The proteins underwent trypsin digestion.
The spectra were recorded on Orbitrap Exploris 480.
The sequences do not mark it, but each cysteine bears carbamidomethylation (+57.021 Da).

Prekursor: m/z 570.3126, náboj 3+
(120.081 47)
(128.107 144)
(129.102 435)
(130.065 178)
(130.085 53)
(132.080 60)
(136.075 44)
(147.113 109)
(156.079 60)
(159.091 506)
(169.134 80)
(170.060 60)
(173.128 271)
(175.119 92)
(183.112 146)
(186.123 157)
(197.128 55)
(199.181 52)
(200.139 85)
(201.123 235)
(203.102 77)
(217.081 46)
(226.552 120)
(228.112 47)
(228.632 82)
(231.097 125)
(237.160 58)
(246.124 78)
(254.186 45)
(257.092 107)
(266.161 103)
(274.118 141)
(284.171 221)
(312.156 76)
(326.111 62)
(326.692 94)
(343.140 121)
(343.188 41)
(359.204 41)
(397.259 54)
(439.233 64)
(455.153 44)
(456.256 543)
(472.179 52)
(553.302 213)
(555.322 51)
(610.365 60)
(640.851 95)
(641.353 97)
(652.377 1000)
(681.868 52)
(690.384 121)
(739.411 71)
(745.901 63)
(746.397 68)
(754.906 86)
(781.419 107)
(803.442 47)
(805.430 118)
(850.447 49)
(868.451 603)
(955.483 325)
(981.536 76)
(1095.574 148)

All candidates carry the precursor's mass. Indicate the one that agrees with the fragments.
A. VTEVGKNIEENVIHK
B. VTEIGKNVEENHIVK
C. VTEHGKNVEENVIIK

Chosen: A (VTEVGKNIEENVIHK).

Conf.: high
Peak assignments: 147.113 (y1) | 284.171 (y2) | 397.259 (y3) | 610.365 (y5) | 739.411 (y6) | 868.451 (y7) | 981.536 (y8) | 1095.574 (y9) | 640.851 (y11^2+) | 690.384 (y12^2+) | 754.906 (y13^2+) | 805.430 (y14^2+) | 201.123 (b2) | 129.102 (y1-H2O) | 130.085 (y1-NH3) | 266.161 (y2-H2O) | 850.447 (y7-H2O) | 681.868 (y12-NH3^2+) | 745.901 (y13-H2O^2+) | 746.397 (y13-NH3^2+) | 183.112 (b2-H2O) | 312.156 (b3-H2O) | 173.128 (a2) | 641.353 (y11^2+ iso1)